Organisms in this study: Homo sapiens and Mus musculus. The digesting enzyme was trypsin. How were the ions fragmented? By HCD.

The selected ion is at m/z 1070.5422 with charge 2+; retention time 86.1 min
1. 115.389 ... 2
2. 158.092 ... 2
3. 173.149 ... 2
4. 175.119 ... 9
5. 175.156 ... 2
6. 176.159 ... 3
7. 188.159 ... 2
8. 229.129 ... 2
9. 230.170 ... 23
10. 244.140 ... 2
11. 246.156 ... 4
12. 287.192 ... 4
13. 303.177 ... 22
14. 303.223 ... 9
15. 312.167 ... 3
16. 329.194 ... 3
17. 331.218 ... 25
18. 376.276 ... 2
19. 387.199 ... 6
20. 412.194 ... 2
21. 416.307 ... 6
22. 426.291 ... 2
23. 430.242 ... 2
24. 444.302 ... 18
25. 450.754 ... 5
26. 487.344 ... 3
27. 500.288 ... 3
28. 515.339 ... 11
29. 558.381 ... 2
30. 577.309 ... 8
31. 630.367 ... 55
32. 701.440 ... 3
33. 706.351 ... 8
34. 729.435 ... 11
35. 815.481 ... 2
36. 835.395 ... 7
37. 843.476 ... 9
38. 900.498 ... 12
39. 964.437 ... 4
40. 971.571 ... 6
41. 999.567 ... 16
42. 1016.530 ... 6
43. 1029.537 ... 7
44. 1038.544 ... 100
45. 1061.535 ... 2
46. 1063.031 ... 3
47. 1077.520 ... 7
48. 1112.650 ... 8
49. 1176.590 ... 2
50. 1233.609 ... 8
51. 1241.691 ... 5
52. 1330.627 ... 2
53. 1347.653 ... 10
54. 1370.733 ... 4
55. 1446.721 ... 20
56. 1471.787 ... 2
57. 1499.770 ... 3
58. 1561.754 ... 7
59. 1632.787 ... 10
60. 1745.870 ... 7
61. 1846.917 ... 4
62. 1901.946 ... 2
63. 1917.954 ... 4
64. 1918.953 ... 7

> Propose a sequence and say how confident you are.
1. [+229.1629]-TLADVNGVIEEEFTM[+15.9949]AR | 99%

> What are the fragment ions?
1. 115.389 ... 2 ?
2. 158.092 ... 2 y1-NH3
3. 173.149 ... 2 ?
4. 175.119 ... 9 y1
5. 175.156 ... 2 ?
6. 176.159 ... 3 ?
7. 188.159 ... 2 ?
8. 229.129 ... 2 y2-NH3
9. 230.170 ... 23 intact tag
10. 244.140 ... 2 ?
11. 246.156 ... 4 y2
12. 287.192 ... 4 ?
13. 303.177 ... 22 ?
14. 303.223 ... 9 a1
15. 312.167 ... 3 ?
16. 329.194 ... 3 y3-CH4SO
17. 331.218 ... 25 b1
18. 376.276 ... 2 ?
19. 387.199 ... 6 ?
20. 412.194 ... 2 ?
21. 416.307 ... 6 a2
22. 426.291 ... 2 b2-H2O
23. 430.242 ... 2 y4-CH4SO
24. 444.302 ... 18 b2
25. 450.754 ... 5 ?
26. 487.344 ... 3 a3
27. 500.288 ... 3 ?
28. 515.339 ... 11 b3
29. 558.381 ... 2 ?
30. 577.309 ... 8 y5-CH4SO
31. 630.367 ... 55 b4
32. 701.440 ... 3 a5
33. 706.351 ... 8 y6-CH4SO
34. 729.435 ... 11 b5
35. 815.481 ... 2 a6
36. 835.395 ... 7 y7-CH4SO
37. 843.476 ... 9 b6
38. 900.498 ... 12 b7
39. 964.437 ... 4 y8-CH4SO
40. 971.571 ... 6 a8
41. 999.567 ... 16 b8
42. 1016.530 ... 6 ?
43. 1029.537 ... 7 ?
44. 1038.544 ... 100 parent-CH4SO++
45. 1061.535 ... 2 parent-H2O++
46. 1063.031 ... 3 ?
47. 1077.520 ... 7 y9-CH4SO
48. 1112.650 ... 8 b9
49. 1176.590 ... 2 y10-CH4SO
50. 1233.609 ... 8 y11-CH4SO
51. 1241.691 ... 5 b10
52. 1330.627 ... 2 ?
53. 1347.653 ... 10 y12-CH4SO
54. 1370.733 ... 4 b11
55. 1446.721 ... 20 y13-CH4SO
56. 1471.787 ... 2 a12
57. 1499.770 ... 3 b12
58. 1561.754 ... 7 y14-CH4SO
59. 1632.787 ... 10 y15-CH4SO
60. 1745.870 ... 7 y16-CH4SO
61. 1846.917 ... 4 ?
62. 1901.946 ... 2 ?
63. 1917.954 ... 4 ?
64. 1918.953 ... 7 ?